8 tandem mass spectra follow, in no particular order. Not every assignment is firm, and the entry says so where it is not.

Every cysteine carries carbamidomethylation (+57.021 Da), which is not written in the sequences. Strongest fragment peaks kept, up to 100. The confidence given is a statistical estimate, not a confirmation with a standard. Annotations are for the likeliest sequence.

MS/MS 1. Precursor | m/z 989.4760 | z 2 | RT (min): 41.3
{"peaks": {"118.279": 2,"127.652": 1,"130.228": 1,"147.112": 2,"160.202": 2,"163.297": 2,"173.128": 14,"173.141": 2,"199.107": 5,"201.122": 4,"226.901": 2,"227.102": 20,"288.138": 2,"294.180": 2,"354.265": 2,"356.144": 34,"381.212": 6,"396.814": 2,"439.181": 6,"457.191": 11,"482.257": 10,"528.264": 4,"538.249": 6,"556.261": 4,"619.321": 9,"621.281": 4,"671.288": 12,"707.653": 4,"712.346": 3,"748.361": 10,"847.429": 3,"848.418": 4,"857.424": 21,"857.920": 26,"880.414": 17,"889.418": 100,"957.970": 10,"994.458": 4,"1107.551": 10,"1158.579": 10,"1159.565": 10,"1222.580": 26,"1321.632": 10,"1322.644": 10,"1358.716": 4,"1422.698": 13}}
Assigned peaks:
y1 +K 147.112
y2 +F 294.180
y3 +S 381.212
y4 +T 482.257
y5 +H 619.321
y6 +E 748.361
y7 +V 847.429
y8 +M(ox) 994.458
y9 +L 1107.551
y10 +D 1222.580
y11 +V 1321.632
y12 +T 1422.698
y15++ +PEE 889.418
b2 +SL 201.122
b5 +PEE 556.261
y10-CH4SO 1158.579
y15-CH4SO++ 857.424
y15-H2O++ 880.414
b5-H2O 538.249
a2 173.128
a5 528.264
int(PE-CO) 199.107
int(PE) 227.102
int(PEE) 356.144
int(PEET) 457.191
int(PEETVD) 671.288
y15-CH4SO++ M+1 857.920
y11 M+1 1322.644
Best hit: SLPEETVDLM(ox)VEHTSFK (99%)
Explained intensity: 86%

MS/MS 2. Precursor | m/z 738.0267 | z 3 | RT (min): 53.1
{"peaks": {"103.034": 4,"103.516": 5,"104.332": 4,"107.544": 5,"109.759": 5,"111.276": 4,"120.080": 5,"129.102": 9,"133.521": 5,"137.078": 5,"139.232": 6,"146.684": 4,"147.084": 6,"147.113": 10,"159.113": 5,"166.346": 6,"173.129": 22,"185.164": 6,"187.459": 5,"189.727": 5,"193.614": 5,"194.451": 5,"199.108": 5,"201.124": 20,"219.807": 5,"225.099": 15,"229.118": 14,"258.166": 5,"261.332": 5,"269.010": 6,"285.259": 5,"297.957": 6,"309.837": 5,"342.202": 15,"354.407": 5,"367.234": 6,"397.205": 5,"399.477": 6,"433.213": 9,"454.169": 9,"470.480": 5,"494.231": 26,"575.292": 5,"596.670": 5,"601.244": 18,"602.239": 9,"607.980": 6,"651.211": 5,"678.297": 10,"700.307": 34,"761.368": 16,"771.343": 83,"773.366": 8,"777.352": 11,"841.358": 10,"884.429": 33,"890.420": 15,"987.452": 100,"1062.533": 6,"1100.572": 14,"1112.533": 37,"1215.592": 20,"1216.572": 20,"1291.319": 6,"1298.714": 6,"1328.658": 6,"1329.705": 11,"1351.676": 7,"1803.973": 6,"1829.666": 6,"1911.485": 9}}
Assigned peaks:
y1 +K 147.113
y4 +HQY 575.292
y6 +GE 761.368
y8 +PE 987.452
y8++ 494.231
y11 +LDL 1328.658
b2 +SH 225.099
b4 +ND 454.169
b5 +F 601.244
b6 +V 700.307
b7 +A 771.343
b8 +I 884.429
b10 +LD 1112.533
y1-H2O 129.102
int(LD-CO) 201.124
int(LD) 229.118
int(ILD) 342.202
imm(F) 120.080
Best hit: SHNDFVAILDLPEGEHQYK (55%); SHNN(deam)FVAILDLPEGEHQYK (15%); SHN(deam)NFVAILDLPEGEHQYK (15%)

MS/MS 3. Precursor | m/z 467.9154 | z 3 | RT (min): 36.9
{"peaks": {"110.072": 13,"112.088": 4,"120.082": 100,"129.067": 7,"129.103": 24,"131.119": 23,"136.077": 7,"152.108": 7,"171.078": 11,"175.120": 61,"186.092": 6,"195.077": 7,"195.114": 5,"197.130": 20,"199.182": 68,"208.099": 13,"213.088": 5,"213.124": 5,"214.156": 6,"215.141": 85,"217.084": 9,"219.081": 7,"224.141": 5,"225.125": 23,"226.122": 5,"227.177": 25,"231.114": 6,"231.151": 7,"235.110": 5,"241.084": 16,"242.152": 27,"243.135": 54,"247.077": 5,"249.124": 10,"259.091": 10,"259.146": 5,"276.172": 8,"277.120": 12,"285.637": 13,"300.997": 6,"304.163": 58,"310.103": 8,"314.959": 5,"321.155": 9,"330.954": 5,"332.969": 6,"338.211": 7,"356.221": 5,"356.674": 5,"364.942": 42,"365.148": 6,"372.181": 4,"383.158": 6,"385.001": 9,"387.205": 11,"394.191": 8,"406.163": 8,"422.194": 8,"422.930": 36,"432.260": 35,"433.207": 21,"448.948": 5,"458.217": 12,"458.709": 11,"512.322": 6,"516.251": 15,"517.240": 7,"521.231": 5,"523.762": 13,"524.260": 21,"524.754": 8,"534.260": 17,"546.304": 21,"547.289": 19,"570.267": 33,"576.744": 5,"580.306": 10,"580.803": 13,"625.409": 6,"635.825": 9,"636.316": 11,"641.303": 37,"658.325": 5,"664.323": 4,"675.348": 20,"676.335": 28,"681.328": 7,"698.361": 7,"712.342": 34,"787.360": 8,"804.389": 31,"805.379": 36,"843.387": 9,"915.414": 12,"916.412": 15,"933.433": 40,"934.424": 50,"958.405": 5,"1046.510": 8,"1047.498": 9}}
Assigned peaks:
y1 +R 175.120
y2 +E 304.163
y3 +K 432.260
y4 +N 546.304
y5 +E 675.348
y6 +E 804.389
y7 +E 933.433
y8 +L 1046.510
y8++ 523.762
y9++ +L 580.306
y9+++ 387.205
b2 +LQ(deam) 243.135
b3 +L 356.221
y5-NH3 658.325
y6-NH3 787.360
y7-H2O 915.414
y7-NH3 916.412
y7-H2O++ 458.217
y7-NH3++ 458.709
y10-H2O++ 635.825
y10-NH3++ 636.316
b2-H2O 225.125
b3-H2O 338.211
a2 215.141
int(LEE) 372.181
imm(R-NH3) 112.088
y9++ M+1 580.803
Best hit: LQ(deam)LLEEENKER (60%); LQLLEEEN(deam)KER (40%)

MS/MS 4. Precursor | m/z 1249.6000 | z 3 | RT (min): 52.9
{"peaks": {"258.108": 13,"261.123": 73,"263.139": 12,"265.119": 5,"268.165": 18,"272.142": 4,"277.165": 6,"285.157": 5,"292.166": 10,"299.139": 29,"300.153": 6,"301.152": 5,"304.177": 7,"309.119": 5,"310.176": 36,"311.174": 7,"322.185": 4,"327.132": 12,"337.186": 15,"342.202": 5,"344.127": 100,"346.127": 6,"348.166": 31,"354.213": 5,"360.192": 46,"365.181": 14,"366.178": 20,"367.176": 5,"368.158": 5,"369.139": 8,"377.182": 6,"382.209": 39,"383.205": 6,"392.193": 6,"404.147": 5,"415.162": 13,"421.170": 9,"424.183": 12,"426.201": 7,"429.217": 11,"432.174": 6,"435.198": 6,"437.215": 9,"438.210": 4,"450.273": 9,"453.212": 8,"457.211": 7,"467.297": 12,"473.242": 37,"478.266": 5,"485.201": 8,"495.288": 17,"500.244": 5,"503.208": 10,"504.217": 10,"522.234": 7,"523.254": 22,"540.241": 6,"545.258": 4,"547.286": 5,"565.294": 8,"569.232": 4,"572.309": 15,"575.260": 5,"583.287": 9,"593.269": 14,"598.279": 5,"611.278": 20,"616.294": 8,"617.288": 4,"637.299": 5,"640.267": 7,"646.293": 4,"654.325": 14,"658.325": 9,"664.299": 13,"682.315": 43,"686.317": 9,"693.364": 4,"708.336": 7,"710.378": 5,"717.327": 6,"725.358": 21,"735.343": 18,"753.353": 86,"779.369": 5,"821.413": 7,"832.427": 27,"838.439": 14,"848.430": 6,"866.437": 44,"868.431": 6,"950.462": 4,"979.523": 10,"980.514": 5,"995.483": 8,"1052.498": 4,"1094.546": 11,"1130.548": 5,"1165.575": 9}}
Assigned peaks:
y2 +YK 310.176
y3 +Y 473.242
y4 +V 572.309
y6 +PY 832.427
y7 +Y 995.483
y10++ +QEY 708.336
b3 +HLD 366.178
b4 +S 453.212
b5 +S 540.241
b6 +A 611.278
b7 +A 682.315
b8 +A 753.353
b8++ 377.182
b9 +I 866.437
b10 +I 979.523
b11 +D 1094.546
b12 +A 1165.575
b12++ 583.287
y2-H2O 292.166
b3-H2O 348.166
b4-H2O 435.198
b5-H2O 522.234
b6-H2O 593.269
b7-H2O 664.299
b8-H2O 735.343
b9-H2O 848.430
a7 654.325
a8 725.358
a9 838.439
int(IPG) 268.165
int(SAAA) 301.152
int(IID) 342.202
int(PMD) 344.127
int(PYV) 360.192
int(DAPM) 415.162
int(QEY) 421.170
int(YYP) 424.183
int(YVY) 426.201
int(PMDI) 457.211
int(YPYV) 523.254
int(PYVYY) 686.317
Best hit: HLDSSAAAIIDAPMDIPGLN(deam)LSQQEYYPYVYYK (40%); HLDSSAAAIIDAPMDIPGLNLSQQ(deam)EYYPYVYYK (25%); HLDSSAAAIIDAPMDIPGLNLSQ(deam)QEYYPYVYYK (25%); HLDSSAAAIIDAPMDIPGLNLSQQEYYPYVYYK isolated at M+1 (5%)

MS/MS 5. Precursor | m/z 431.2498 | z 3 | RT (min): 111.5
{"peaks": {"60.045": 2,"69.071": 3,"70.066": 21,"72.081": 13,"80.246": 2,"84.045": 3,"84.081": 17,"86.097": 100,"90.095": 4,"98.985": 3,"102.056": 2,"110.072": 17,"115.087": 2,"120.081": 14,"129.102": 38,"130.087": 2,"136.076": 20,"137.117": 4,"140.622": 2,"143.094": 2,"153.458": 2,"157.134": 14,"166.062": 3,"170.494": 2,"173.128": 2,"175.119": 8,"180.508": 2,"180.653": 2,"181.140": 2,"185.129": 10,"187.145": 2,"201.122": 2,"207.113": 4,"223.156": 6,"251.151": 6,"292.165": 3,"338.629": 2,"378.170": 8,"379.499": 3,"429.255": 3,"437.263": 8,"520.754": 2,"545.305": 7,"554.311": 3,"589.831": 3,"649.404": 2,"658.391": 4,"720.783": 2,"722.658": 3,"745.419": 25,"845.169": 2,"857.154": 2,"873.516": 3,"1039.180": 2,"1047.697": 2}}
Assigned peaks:
y1 +R 175.119
y4 +LQE 545.305
y5 +I 658.391
y6 +S 745.419
y7 +K 873.516
y7++ 437.263
y9++ +AY 554.311
y10++ +A 589.831
b2 +IA 185.129
a2 157.134
int(SI-CO) 173.128
int(SI) 201.122
int(YK) 292.165
imm(S) 60.045
imm(E-H2O) 84.045
imm(K-NH3) 84.081
imm(L/I) 86.097
imm(E) 102.056
imm(Y) 136.076
Best hit: IAAYKSILQER (99%)
Explained intensity: 56%

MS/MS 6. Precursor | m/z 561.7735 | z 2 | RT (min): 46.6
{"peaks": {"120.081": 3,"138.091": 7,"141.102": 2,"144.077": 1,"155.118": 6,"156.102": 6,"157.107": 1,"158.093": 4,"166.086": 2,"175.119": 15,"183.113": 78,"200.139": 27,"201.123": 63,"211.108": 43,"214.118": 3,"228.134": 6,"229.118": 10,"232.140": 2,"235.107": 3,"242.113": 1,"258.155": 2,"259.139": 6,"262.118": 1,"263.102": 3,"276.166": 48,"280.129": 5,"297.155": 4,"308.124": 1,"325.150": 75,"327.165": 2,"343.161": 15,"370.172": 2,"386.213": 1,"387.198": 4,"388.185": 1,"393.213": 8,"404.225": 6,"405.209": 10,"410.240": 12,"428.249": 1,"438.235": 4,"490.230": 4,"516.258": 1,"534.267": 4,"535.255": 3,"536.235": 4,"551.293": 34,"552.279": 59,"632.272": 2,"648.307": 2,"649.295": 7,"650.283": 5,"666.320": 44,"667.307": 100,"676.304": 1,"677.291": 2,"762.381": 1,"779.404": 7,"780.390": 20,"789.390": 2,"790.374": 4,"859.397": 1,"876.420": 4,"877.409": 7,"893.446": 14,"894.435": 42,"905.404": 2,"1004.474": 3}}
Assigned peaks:
y1 +R 175.119
y2 +T 276.166
y3 +Q(deam) 405.209
y4 +F 552.279
y5 +D 667.307
y6 +I 780.390
y7 +N 894.435
b2 +EV 229.118
b3 +N 343.161
y1-H2O 157.107
y1-NH3 158.093
y2-H2O 258.155
y2-NH3 259.139
y3-H2O 387.198
y3-NH3 388.185
y4-H2O 534.267
y4-NH3 535.255
y5-H2O 649.295
y5-NH3 650.283
y6-H2O 762.381
y7-H2O 876.420
y7-NH3 877.409
b2-H2O 211.108
b3-H2O 325.150
b4-H2O 438.235
a2 201.123
int(NI-CO) 200.139
int(VN) 214.118
int(NI) 228.134
int(DF-CO) 235.107
int(DF) 263.102
int(NIDF) 490.230
imm(F) 120.081
Best hit: EVNIDFQ(deam)TR (99%)
Explained intensity: 69%

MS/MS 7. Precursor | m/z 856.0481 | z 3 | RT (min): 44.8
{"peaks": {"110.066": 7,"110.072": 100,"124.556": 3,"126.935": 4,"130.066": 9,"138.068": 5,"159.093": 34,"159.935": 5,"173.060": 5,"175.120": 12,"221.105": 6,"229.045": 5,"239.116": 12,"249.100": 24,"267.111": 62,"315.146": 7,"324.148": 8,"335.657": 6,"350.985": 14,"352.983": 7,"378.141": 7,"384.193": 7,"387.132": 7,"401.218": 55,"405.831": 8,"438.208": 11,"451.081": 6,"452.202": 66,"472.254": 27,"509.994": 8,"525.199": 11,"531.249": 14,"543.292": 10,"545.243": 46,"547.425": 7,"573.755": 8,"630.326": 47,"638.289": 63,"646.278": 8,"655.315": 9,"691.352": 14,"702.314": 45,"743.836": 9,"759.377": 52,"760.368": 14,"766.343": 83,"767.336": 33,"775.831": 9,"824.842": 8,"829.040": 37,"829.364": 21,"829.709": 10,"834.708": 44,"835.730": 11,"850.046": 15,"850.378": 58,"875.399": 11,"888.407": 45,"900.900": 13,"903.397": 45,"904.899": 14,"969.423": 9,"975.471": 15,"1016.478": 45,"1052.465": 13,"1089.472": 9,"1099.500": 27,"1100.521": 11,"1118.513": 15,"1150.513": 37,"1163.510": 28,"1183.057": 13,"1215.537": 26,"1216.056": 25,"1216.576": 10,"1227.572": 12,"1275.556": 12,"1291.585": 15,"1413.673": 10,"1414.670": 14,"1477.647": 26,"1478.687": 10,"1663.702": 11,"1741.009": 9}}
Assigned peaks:
y1 +R 175.120
y3 +PE 401.218
y4 +A 472.254
y5 +A 543.292
y6 +S 630.326
y7 +E 759.377
y8 +E 888.407
y9 +Q 1016.478
y10 +M(ox) 1163.510
y11 +Q 1291.585
y11++ 646.278
y12 +W 1477.647
y13 +W 1663.702
y14++ +H 900.900
y18++ 1150.513
b2 +HE 267.111
b4 +EE 525.199
b5 +L 638.289
b6 +Q 766.343
b7 +H 903.397
b7++ 452.202
b8 +W 1089.472
b8++ 545.243
b9 +W 1275.556
b10++ +Q 702.314
b11++ +M(ox) 775.831
y3-NH3 384.193
y10-NH3++ 573.755
y11-CH4SO 1227.572
y18-CH4SO++ 1118.513
b2-H2O 249.100
b3-H2O 378.141
a2 239.116
parent-CH4SO+++ 834.708
parent-H2O+++ 850.046
parent-NH3+++ 850.378
int(WQ) 315.146
int(HW) 324.148
imm(H) 110.072
imm(W) 159.093
Best hit: HEEELQHWWQM(ox)QEESAAPER (99%)
Explained intensity: 70%

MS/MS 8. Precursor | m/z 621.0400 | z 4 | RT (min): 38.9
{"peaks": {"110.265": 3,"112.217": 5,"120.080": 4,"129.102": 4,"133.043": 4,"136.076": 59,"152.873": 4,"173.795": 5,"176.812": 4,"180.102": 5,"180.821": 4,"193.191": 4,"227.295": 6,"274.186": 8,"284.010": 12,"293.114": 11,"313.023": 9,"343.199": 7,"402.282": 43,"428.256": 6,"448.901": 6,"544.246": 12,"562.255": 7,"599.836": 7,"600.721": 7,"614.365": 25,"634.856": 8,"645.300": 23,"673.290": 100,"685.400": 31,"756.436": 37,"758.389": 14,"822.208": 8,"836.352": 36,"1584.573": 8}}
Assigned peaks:
y3 +VRK 402.282
y5 +PD 614.365
y6 +A 685.400
y6++ 343.199
y7 +A 756.436
y8++ +V 428.256
y12++ 634.856
y14++ +CS 758.389
b5 544.246
b6 +E 673.290
b7 +Y 836.352
y1-H2O 129.102
int(EY) 293.114
imm(C(cam)) 133.043
imm(Y) 136.076
Best hit: RDQSGEYECSALNDVAAPDVRK isolated at M+1 (85%)
Explained intensity: 74%

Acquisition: Species: Homo sapiens. The protein sample was treated with trypsin for digestion. The spectra were recorded with HCD fragmentation.